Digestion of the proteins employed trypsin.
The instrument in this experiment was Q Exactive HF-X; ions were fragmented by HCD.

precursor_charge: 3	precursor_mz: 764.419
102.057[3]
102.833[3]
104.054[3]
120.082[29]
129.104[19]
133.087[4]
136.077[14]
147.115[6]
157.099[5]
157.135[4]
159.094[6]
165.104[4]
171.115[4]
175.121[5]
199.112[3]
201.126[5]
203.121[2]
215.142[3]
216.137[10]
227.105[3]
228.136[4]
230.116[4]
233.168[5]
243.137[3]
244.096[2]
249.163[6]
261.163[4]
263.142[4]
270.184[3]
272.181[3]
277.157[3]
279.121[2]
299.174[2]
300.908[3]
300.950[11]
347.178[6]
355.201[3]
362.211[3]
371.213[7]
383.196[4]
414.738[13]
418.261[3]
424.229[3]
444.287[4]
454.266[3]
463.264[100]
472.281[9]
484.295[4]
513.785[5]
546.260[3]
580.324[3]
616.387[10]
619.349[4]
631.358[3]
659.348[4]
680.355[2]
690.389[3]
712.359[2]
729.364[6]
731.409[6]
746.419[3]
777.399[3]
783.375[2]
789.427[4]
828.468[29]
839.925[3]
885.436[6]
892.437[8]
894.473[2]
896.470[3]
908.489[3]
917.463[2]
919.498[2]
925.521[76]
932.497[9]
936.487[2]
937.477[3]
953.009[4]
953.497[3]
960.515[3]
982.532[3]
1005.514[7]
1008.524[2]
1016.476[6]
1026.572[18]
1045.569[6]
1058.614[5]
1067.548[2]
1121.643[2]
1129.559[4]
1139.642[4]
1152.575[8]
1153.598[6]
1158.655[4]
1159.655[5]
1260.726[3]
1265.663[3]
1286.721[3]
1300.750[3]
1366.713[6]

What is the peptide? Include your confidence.
SKMPEGVYIFLTPPDLTNLR
How sure: 99%
Other possibilities: -

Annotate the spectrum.
y1 175.12, y5 616.39, y6 731.41, y7 828.47, y7^2 414.74, y8 925.52, y8^2 463.26, y9 1026.57, y9^2 513.79, y10 1139.64, y11 1286.72, b2 216.14, b3 347.18, b7 729.36, b8 892.44, b9 1005.51, b10 1152.58, b11 1265.66, b12 1366.71, y8-17 908.49, y10-18 1121.64, b2-17 199.11, b17-18^2 936.49, GV-28 internal 129.10, GV internal 157.10, LT internal 215.14, PE internal 227.11, NL internal 228.14, IF-28 internal 233.17, YI-28 internal 249.16, IF internal 261.16, VY internal 263.14, YI internal 277.16, FLT internal 362.21, PEGV internal 383.20, YIF internal 424.23, PEGVY internal 546.26, PEGVYI internal 659.35, imm(E) 102.06, imm(M) 104.05, imm(F) 120.08, imm(Y) 136.08

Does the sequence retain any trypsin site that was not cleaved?
The count is 1, after K2.

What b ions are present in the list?
b2, b3, b7, b8, b9, b10, b11 and b12.

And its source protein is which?
Guanylate kinase (gmk, A0AB35FXS9, Leuconostoc gelidum), residues 113 to 132; the same sequence is also encoded elsewhere (other genes: 1).

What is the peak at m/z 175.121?
The signal at m/z 175.121 corresponds to y1, namely the last residue (R), charge 1+.